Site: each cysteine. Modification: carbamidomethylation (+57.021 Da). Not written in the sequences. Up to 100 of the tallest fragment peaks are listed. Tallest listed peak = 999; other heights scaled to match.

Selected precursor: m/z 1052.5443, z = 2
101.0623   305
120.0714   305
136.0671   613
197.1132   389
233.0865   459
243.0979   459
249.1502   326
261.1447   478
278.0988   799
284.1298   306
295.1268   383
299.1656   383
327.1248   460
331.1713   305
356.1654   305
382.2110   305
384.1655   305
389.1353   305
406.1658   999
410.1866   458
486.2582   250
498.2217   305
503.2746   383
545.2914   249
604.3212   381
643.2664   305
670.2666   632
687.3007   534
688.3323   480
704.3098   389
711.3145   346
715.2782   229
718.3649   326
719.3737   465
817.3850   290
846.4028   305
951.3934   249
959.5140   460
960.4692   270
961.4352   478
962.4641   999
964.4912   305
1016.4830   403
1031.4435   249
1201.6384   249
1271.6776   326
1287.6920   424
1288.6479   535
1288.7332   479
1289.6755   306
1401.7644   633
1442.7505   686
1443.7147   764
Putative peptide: YNQINAISQLLQNTLENK, probability 0.90
Modifications: none; Molecular formula: C91H150N26O31; Theoretical neutral mass: 2103.0960 Da; Error: -10.4 ppm; Matched intensity: 18%; Backbone bonds with an ion: 6 of 17; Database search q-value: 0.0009; Precursor neutral mass: 2103.074 Da; Residues whose order the peaks leave open: Y1-Q3, I4-I7, S8-L10, L11-Q12, L15-K18
Identified fragments:
  389.1353 b3-NH3
  406.1658 b3
  486.2582 y4-NH3
  503.2746 y4
  604.3212 y5
  687.3007 b6-NH3
  718.3649 y6
  959.5140 y8
  1287.6920 y11

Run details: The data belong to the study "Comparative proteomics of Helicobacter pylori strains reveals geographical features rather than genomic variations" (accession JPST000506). Protease: trypsin.